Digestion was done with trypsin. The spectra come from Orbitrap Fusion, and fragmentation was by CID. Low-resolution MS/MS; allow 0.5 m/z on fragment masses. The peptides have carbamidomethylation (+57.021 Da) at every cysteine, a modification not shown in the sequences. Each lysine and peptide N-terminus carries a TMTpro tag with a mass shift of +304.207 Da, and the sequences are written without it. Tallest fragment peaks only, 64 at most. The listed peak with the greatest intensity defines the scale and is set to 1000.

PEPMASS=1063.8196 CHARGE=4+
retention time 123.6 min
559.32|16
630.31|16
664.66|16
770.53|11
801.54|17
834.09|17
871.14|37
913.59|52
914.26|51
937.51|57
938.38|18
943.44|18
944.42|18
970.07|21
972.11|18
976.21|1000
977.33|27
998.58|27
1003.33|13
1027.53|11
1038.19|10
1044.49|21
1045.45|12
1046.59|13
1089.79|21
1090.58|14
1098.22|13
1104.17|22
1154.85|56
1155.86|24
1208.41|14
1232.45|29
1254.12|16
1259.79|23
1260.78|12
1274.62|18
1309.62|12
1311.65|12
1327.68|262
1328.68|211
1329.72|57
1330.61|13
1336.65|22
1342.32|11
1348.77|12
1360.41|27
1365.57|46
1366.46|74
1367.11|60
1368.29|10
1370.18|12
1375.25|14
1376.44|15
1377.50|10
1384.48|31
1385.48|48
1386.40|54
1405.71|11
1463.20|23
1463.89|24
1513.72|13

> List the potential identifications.
QLAALTLEDEEEVKKEADPGETPSEAPSEAR
Reliability: very high, 99%

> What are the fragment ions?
{"1044.49": "y(10)", "1327.68": "y(13)", "1259.79": "b(9)", "1089.79": "b(14)++", "1463.20": "b(18)++", "976.21": "b(18)+++", "1045.45": "y(10) isotope", "1260.78": "b(9) isotope", "1328.68": "y(13) isotope"}